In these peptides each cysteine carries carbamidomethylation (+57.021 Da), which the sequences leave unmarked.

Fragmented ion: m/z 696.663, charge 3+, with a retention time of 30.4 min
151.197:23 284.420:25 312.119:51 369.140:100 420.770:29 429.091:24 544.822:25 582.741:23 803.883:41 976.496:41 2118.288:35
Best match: [-17.0265]-QEAGISEGQGTAGEEEEKKK
Posterior probability: 60%
Observed mass: 2086.967 Da
Marked peaks: 369.140: b4 | 312.119: b3 | 803.883: y15^2 | 976.496: y8

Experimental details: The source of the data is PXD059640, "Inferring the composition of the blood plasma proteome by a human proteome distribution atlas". Biological source: Homo sapiens. The digest was prepared with trypsin. The spectra come from Q Exactive, and fragmentation was by HCD.